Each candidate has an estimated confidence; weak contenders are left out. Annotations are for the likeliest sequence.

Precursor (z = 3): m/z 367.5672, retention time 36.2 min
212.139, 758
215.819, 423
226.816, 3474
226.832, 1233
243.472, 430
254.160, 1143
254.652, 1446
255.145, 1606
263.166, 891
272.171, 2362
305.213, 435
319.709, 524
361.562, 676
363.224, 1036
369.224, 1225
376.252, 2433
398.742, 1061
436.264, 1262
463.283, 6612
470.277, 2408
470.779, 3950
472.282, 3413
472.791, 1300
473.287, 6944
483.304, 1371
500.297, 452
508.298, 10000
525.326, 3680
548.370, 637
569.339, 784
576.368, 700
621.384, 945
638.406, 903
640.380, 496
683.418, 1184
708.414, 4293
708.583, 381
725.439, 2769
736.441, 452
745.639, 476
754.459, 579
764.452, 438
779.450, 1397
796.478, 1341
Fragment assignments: 272.171 -> y2 +PR; 525.326 -> y4 +PR; 263.166 -> y4++; 638.406 -> y5 +L; 319.709 -> y5++; 725.439 -> y6 +S; 363.224 -> y6++; 376.252 -> b1 +[TMTpro]-A; 463.283 -> b2 +S; 576.368 -> b3 +L; 254.160 -> y2-H2O; 255.145 -> y2-NH3; 508.298 -> y4-NH3; 254.652 -> y4-NH3++; 621.384 -> y5-NH3; 708.414 -> y6-NH3; 548.370 -> a3; 361.562 -> prec-H2O+++; 305.213 -> tag ion
Ranking:
1. [TMTpro]-ASLPRPR	0.95
Theoretical neutral mass: 1099.6787 Da
Error: +1.0 ppm
Explained intensity: 54%
Bond coverage: 4 of 6
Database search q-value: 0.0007
Precursor neutral mass: 1099.680 Da
Stretches of unproven order: P4-R5, P6-R7

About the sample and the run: The peptides result from digestion with trypsin. Instrument | Orbitrap Fusion Lumos.